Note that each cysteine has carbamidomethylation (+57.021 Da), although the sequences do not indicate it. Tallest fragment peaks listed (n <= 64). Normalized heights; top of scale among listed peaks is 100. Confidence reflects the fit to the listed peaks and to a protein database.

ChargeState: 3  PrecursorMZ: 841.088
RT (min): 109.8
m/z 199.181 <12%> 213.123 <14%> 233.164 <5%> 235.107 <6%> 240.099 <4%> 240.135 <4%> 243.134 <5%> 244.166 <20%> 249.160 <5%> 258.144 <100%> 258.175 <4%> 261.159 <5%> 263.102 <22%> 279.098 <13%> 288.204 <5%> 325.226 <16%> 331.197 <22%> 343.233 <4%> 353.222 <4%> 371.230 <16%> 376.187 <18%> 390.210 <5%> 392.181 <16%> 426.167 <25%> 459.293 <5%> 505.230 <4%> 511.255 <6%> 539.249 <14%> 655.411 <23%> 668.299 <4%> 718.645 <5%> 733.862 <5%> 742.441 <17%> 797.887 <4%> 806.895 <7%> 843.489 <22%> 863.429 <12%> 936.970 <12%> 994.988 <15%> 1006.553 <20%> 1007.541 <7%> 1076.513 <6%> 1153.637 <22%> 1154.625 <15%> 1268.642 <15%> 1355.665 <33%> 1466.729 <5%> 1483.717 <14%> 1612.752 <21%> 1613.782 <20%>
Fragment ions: 244.166 [y2 +PK], 331.197 [y3 +S], 459.293 [y4 +K], 655.411 [y6 +PV], 742.441 [y7 +S], 843.489 [y8 +T], 1006.553 [y9 +Y], 1153.637 [y10 +F], 1268.642 [y11 +D], 1355.665 [y12 +S], 1483.717 [y13 +Q], 806.895 [y14++ +E], 863.429 [y15++ +I], 936.970 [y16++ +F], 258.144 [b3 +SGL], 371.230 [b4 +L], 1466.729 [y13-NH3], 733.862 [y13-NH3++], 797.887 [y14-H2O++], 240.135 [b3-H2O], 353.222 [b4-H2O], 343.233 [a4], 233.164 [int FI-CO], 235.107 [int DF-CO], 243.134 [int IE], 261.159 [int FI], 263.102 [int DF], 279.098 [int YD], 376.187 [int DFI], 392.181 [int LYD], 426.167 [int YDF], 505.230 [int DFIE], 539.249 [int LYDF]
Best match: SGLLYDFIEQSDFYTSPVKSPK
Assignment confidence: 0.99
Modified residues: none | Calculated monoisotopic mass: 2520.2424 Da | Source protein: Phosphoserine aminotransferase (serC, Q8DSV3) | Residues: 273-294

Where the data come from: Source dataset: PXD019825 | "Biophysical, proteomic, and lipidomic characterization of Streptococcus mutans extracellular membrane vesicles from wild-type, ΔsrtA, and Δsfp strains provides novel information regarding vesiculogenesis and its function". Organism: Streptococcus mutans serotype C. Experimental condition: material: cytoplasmic membrane; medium: Terleckyj defined medium; genotype: sfp deletion. Protease: trypsin. Run on Q Exactive HF.